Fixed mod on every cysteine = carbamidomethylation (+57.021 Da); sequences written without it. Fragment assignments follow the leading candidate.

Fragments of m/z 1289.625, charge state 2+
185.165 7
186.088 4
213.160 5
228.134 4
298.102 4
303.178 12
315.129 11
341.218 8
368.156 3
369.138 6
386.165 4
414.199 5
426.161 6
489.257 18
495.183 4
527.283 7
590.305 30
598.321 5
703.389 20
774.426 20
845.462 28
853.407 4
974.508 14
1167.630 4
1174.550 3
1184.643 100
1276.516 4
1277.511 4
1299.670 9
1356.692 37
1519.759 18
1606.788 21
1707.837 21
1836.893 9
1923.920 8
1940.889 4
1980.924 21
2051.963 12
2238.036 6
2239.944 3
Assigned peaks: y2 = 303.178; y3 = 489.257; y4 = 590.305; y5 = 703.389; y6 = 774.426; y7 = 845.462; y8 = 974.508; y10 = 1184.643; y11 = 1299.670; y12 = 1356.692; y13 = 1519.759; y14 = 1606.788; y15 = 1707.837; y16 = 1836.893; y17 = 1923.920; y18 = 1980.924; y19 = 2051.963; y21 = 2238.036; b2 = 213.160; b3 = 341.218; b5 = 527.283; b6 = 598.321; y22-H2O²⁺ = 1174.550; b9-H2O = 853.407; a2 = 185.165; internal-QG = 186.088; internal-VQ = 228.134; internal-QGE = 315.129; internal-QGEA = 386.165; internal-VQGE = 414.199
Peptide call: LVQGEAGSETSYGDPLEAALTWQR
Assignment confidence: 0.99
Elemental formula: C112H172N30O40 | Matched intensity: 92% | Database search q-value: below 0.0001 | Neutral mass: 2577.235 Da | Order not shown by the fragments: L1-V2, G4-E5, P15-L16, Q23-R24

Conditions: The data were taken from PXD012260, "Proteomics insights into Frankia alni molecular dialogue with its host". The sample under study is from Frankia alni ACN14a. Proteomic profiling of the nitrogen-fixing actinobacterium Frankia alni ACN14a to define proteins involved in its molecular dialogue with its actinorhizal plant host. Protease: trypsin. Note that the instrument was Q Exactive.